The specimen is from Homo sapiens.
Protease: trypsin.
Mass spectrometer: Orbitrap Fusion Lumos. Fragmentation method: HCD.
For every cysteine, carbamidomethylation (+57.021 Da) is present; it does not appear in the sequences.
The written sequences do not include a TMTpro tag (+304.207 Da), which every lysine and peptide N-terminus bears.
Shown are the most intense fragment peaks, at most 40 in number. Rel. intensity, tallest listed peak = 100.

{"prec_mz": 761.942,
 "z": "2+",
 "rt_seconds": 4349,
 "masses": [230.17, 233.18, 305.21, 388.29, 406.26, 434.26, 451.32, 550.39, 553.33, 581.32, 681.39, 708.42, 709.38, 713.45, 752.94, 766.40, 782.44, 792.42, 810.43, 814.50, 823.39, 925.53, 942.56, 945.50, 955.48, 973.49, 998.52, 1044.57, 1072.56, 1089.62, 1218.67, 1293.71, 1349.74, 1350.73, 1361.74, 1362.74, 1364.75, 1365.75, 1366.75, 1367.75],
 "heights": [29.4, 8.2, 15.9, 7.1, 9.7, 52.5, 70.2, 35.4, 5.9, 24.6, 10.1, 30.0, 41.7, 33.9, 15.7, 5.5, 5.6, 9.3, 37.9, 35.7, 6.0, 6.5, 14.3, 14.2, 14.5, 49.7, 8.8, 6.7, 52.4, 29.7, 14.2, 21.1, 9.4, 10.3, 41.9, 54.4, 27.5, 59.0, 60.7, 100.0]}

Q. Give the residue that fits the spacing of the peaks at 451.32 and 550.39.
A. The interval measures 99.07 and matches valine (V), residue mass 99.07.

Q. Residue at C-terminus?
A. K = lysine.

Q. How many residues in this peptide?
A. Residues: 7.

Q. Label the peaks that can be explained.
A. 451.32 (y1 +K); 550.39 (y2 +V); 713.45 (y3 +Y); 814.50 (y4 +T); 942.56 (y5 +Q); 1089.62 (y6 +F); 434.26 (b1 +E); 581.32 (b2 +F); 709.38 (b3 +Q); 810.43 (b4 +T); 973.49 (b5 +Y); 1072.56 (b6 +V); 925.53 (y5-NH3); 792.42 (b4-H2O); 955.48 (b5-H2O); 406.26 (a1); 553.33 (a2); 681.39 (a3); 782.44 (a4); 945.50 (a5); 1044.57 (a6); 752.94 (prec-H2O^2+); 305.21 (tag ion)

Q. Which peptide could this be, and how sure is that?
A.
1. EFQTYVK (confident, 99%)

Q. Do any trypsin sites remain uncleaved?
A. No, none.